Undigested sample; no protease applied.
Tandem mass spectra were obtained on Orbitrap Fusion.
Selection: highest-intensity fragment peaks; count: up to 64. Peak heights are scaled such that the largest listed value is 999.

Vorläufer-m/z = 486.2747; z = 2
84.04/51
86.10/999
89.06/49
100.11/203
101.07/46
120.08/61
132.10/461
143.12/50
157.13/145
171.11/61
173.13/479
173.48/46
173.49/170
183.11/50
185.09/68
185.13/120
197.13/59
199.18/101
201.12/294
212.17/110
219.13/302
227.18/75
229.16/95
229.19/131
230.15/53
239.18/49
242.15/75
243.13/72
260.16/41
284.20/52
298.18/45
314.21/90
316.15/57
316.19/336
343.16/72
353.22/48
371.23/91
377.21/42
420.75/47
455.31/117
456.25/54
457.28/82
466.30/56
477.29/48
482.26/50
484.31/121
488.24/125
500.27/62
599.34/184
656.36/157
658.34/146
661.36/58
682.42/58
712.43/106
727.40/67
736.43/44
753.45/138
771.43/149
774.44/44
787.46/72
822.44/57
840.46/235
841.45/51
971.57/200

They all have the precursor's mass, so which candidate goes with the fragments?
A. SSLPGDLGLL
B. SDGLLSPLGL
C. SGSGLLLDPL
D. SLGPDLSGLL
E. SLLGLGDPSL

Answer: E
Matched b and y ions stand at 2 for A, 2 for B, 2 for C, 4 for D and 11 for E.

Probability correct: 0.99
Peaks accounted for: immonium L/I 86.10 | y1 132.10 | int(LG-28) 143.12 | int(LG) 171.11 | a2 173.13 | b2-18 183.11 | int(PS) 185.09 | int(LL-28) 199.18 | b2 201.12 | y2 219.13 | int(LL) 227.18 | int(LLG) 284.20 | y3-18 298.18 | b3 314.21 | y3 316.19 | int(GLGD) 343.16 | b4-18 353.22 | b4 371.23 | b5-18 466.30 | b5 484.31 | y5 488.24 | b7 656.36 | y7 658.34 | y8 771.43 | b9-18 822.44